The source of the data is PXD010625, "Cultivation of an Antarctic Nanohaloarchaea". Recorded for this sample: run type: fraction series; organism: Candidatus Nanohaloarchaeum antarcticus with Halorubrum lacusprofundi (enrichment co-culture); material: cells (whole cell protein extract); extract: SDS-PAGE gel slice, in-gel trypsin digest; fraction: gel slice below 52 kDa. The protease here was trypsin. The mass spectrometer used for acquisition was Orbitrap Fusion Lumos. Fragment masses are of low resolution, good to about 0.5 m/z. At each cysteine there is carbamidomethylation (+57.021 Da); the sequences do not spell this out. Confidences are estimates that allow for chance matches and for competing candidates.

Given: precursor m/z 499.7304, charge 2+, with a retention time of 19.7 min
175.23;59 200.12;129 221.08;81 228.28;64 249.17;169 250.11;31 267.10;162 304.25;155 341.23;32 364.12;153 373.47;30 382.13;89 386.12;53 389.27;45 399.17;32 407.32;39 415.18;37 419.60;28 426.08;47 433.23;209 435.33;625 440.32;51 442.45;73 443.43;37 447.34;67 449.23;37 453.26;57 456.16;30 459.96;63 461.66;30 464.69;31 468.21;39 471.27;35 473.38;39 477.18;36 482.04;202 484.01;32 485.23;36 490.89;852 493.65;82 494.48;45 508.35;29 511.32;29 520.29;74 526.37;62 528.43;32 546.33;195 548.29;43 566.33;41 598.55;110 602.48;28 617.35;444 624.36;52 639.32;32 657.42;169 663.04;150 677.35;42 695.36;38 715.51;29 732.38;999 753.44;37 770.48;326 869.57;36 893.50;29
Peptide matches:
1. EHDAIEER 99%
Modifications: none | Chemical formula: C40H63N13O17 | Calculated monoisotopic mass: 997.4465 Da | Error: -0.2 ppm | Share of listed intensity explained: 61% | Backbone bonds with an ion: 7 of 7 | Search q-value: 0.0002 | Residues whose order the peaks leave open: none
Annotated peaks: 175.23: y1, 249.17: b2-H2O, 267.10: b2, 304.25: y2, 364.12: b3-H2O, 382.13: b3, 415.18: y3-H2O, 433.23: y3, 435.33: y7 2+, 453.26: b4, 490.89: prec-H2O 2+, 546.33: y4, 548.29: b5-H2O, 566.33: b5, 617.35: y5, 677.35: b6-H2O, 695.36: b6, 732.38: y6